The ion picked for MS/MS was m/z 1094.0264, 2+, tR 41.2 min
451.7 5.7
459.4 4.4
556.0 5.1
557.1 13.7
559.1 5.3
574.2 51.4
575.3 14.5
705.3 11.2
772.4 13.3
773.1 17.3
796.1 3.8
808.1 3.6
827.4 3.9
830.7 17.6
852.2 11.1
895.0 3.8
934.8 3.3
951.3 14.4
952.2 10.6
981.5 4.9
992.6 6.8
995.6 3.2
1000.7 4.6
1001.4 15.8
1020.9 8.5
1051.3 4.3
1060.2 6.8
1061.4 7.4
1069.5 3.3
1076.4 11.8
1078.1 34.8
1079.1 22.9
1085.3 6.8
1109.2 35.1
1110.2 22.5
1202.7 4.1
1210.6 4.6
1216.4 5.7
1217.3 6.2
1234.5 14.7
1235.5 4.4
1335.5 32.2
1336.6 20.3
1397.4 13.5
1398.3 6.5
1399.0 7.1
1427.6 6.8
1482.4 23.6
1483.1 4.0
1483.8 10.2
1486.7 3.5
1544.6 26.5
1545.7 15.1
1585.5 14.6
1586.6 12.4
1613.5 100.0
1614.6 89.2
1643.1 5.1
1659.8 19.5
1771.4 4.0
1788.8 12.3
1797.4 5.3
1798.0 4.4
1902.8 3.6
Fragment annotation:
556.0,y5-H2O
557.1,y5-NH3
574.2,y5
575.3,y5 M+1
705.3,y6
772.4,b7-H2O
773.1,y12++ or b7-NH3
830.7,y13++
852.2,y7
895.0,y14++
951.3,y15++
1001.4,y16++
1020.9,b17++
1060.2,y9-H2O
1061.4,y9-NH3
1078.1,y9
1079.1,y9 M+1
1109.2,b9
1110.2,b9 M+1
1216.4,y10-H2O
1217.3,y10-NH3
1234.5,y10
1235.5,y10 M+1
1335.5,b11
1336.6,b11 M+1
1397.4,y11
1398.3,y11 M+1
1482.4,b12
1544.6,y12
1545.7,y12 M+1
1613.5,b13
1614.6,b13 M+1
1659.8,y13
1788.8,y14
Candidates, best first:
- SVVLEDFYRPEFMPSNEK	99%
Mods: none; Calculated monoisotopic mass: 2186.0354 Da; Mass error: +1.3 ppm; Source protein: NADPH-dependent 2,4-dienoyl-CoA reductase/sulfur reductase-like enzyme (C8U37_10186, A0A2T5IR02); Location: 355-372; Species: Trichococcus patagoniensis; Order taken from the database: S1-V2, P10-E11, P14-E17

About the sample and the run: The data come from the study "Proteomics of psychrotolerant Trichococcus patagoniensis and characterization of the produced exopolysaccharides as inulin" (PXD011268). The sample material stems from Trichococcus patagoniensis. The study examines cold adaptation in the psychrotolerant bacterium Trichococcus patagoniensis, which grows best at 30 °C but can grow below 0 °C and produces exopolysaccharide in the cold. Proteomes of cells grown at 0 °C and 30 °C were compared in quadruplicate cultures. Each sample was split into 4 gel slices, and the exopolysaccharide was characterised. Experimental condition: strain: DSM 18806T; material: cells; treatment: growth at 30 °C; extract: French press lysate, in-gel tryptic digest; fraction: gel slice b. Digested with trypsin. Precursors were fragmented using CID; instrument: LTQ Orbitrap. Expect fragment mass errors of up to 0.5 m/z.